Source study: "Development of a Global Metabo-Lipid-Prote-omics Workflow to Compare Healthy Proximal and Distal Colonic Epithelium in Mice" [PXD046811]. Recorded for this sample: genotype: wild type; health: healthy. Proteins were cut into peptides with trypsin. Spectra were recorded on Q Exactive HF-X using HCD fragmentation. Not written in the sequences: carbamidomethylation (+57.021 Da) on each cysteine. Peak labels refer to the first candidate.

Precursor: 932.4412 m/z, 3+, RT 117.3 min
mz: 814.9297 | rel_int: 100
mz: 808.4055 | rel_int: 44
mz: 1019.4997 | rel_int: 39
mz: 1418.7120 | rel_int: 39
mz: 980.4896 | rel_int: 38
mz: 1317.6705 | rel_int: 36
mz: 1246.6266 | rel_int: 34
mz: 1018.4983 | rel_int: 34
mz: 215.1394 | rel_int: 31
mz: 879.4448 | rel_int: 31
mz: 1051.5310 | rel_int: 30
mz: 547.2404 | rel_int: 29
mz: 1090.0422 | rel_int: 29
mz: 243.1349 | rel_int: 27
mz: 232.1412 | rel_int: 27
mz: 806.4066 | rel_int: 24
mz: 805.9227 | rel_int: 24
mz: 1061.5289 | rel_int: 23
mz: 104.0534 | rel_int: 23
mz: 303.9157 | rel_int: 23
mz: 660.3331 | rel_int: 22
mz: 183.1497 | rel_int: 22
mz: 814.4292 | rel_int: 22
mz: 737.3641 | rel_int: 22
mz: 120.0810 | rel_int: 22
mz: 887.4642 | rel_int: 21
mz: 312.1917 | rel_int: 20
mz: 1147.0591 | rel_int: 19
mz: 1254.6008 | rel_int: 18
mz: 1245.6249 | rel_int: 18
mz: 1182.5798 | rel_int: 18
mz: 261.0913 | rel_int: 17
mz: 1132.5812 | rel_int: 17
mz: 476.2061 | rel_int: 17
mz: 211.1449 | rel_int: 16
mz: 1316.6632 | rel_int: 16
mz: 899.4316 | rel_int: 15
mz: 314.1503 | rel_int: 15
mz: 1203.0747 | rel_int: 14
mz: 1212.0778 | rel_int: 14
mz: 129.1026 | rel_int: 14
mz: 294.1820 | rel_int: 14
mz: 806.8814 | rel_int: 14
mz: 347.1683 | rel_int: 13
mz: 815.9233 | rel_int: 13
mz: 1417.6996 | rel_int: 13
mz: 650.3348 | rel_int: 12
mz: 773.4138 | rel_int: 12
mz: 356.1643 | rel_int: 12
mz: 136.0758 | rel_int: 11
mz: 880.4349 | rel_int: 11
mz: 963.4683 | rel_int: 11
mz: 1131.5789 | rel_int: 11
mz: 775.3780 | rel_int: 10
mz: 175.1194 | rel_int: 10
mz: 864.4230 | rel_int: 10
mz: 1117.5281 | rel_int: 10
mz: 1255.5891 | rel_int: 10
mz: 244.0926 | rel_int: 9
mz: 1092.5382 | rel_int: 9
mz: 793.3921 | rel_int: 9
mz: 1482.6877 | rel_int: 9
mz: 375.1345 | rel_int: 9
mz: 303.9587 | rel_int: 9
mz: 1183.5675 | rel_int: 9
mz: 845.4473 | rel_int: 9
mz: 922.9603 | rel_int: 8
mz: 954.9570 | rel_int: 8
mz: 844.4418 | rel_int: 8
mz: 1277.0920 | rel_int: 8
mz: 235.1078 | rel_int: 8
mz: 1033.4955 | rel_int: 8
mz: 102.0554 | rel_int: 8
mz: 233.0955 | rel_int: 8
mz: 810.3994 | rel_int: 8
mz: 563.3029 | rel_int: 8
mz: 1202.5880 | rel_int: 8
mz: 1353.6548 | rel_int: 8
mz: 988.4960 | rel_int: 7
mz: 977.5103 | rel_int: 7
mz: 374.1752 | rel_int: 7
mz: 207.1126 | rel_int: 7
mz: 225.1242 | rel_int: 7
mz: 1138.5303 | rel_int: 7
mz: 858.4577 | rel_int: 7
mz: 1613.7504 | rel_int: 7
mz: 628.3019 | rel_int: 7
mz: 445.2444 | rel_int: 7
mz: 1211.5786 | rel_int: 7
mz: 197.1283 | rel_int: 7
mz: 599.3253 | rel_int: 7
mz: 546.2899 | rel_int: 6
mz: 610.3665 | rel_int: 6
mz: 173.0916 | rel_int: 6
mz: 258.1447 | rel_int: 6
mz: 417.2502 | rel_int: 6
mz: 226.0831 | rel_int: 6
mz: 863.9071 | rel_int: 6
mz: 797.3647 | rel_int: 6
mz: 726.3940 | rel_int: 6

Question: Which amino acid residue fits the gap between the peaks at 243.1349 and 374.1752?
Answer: Between the peaks lies a gap of 131.0403, matching methionine (M), for which the residue mass is 131.0405.

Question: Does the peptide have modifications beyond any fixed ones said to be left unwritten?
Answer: The answer is no.

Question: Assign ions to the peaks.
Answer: {"175.1194": "y1 +R", "726.3940": "y5", "988.4960": "y7 +DF", "1117.5281": "y8 +E", "1254.6008": "y9 +H", "1353.6548": "y10 +V", "1482.6877": "y11 +E", "1613.7504": "y12 +M", "863.9071": "y13++ +L", "899.4316": "y14++ +A", "963.4683": "y15++ +Q", "1061.5289": "y17++ +PV", "1090.0422": "y18++ +G", "1147.0591": "y19++ +N", "1211.5786": "y20++ +E", "1277.0920": "y21++ +M", "243.1349": "b2 +EL", "374.1752": "b3 +M", "1182.5798": "b11", "954.9570": "y15-NH3++", "1138.5303": "y19-NH3++", "1202.5880": "y20-H2O++", "1203.0747": "y20-NH3++", "225.1242": "b2-H2O", "356.1643": "b3-H2O", "102.0554": "a1", "215.1394": "a2", "375.1345": "internal-MEN", "104.0534": "M immonium", "120.0810": "F immonium", "136.0758": "Y immonium", "1212.0778": "y20++ 13C"}

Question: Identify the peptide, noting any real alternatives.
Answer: ELMENGPVQALMEVHEDFFLYQR (99%)
Likely also present: EKLCYVALDFENEMATAASSSSLEK, charge 3, m/z 931.77; its peaks: b2 258.1447, y5 563.3029, y6 650.3348, y7 737.3641, b6 793.3921, y8 808.4055, y9 879.4448, b8 977.5103, y10 980.4896, y11 1051.5310, b9 1092.5382